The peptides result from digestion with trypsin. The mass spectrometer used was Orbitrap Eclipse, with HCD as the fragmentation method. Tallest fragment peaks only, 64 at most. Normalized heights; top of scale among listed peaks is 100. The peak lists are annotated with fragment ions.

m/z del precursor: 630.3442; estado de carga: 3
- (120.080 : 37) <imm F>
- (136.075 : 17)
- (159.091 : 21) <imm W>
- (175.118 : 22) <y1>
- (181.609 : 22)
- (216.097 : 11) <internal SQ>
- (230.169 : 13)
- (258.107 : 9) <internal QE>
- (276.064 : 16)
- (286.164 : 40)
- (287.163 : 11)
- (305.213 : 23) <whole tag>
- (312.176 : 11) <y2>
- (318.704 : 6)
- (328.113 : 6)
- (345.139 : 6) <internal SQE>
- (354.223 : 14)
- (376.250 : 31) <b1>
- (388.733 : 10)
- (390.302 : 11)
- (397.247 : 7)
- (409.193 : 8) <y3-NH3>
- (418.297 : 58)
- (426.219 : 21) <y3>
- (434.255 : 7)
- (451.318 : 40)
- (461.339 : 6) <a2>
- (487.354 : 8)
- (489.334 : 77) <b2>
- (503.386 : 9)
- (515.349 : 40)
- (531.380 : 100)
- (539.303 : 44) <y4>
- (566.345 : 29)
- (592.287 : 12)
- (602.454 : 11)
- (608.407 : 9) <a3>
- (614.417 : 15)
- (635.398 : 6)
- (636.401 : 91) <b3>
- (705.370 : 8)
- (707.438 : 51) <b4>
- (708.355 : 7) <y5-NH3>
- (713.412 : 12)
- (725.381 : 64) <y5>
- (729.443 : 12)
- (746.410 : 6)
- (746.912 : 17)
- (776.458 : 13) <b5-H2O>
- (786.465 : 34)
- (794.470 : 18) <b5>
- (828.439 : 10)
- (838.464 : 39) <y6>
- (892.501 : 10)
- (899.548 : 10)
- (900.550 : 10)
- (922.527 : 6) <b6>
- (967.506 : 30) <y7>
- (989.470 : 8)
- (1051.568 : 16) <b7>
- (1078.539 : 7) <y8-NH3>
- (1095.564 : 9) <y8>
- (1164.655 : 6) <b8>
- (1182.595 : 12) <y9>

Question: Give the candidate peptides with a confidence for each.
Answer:
* [TMTpro]-ALFASQELWLNHR | 0.90